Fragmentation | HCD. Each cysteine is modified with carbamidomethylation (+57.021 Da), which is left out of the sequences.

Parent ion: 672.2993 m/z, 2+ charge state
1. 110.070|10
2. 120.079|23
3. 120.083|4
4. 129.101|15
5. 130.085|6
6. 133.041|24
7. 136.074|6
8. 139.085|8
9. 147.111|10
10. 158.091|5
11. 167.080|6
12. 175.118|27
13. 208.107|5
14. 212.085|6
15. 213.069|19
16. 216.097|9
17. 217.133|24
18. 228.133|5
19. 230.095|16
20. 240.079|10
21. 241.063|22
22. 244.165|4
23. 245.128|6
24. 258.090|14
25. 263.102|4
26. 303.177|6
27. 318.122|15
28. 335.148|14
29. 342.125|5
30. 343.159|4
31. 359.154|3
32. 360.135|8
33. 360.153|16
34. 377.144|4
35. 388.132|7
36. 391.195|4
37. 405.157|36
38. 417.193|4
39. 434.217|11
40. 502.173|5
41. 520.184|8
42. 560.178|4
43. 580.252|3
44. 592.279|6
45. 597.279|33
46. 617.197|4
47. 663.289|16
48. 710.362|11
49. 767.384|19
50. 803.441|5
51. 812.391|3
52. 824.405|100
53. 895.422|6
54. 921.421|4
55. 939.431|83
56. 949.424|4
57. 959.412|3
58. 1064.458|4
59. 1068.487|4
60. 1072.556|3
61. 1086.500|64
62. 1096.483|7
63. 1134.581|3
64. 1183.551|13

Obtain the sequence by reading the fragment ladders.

Given a precursor m/z of 672.2993 and a charge of 2+, the neutral mass equals 1342.584 Da.

y ions in order from the C-terminus, measured from water plus a proton (19.018):
y1 175.118: +156.100 = R
y2 335.148: +160.030 = C(+57.02)
y3 434.217: +99.069 = V
y4 597.279: +163.062 = Y
y5 710.362: +113.083 = L/I
y6 767.384: +57.022 = G
y7 824.405: +57.021 = G
y8 939.431: +115.026 = D
y9 1086.500: +147.069 = F
y10 1183.551: +97.051 = P
Last y ion to MH+: 160.04 = C(+57.02)

The b-ion series, read from the N-terminus, with a start of 1.007 (one proton):
b2 258.090: +257.083 = a mass that would fit C(+57.02) + P, or E + Q
b3 405.157: +147.067 = F
b4 520.184: +115.027 = D

The assignment is CPFDGGIYVCR, and calculation gives its mass as 1342.580 Da. The ladders do not distinguish L from I.

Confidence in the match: 0.99
Identified fragments: 120.079 (imm. F), 133.041 (a1), 136.074 (imm. Y), 158.091 (y1-NH3), 175.118 (y1), 217.133 (internal-PF-CO), 228.133 (internal-GGI), 230.095 (a2), 240.079 (b2-H2O), 245.128 (internal-PF), 258.090 (b2), 263.102 (internal-FD), 318.122 (y2-NH3), 335.148 (y2), 343.159 (internal-DGGI), 360.153 (internal-PFD), 377.144 (internal-FDGG), 391.195 (internal-GGIY), 405.157 (b3), 417.193 (y3-NH3), 434.217 (y3), 502.173 (b4-H2O), 520.184 (b4), 580.252 (y4-NH3), 592.279 (y10^2), 597.279 (y4), 663.289 (prec-H2O^2), 710.362 (y5), 767.384 (y6), 824.405 (y7), 921.421 (y8-H2O), 939.431 (y8), 1068.487 (y9-H2O), 1086.500 (y9), 1183.551 (y10)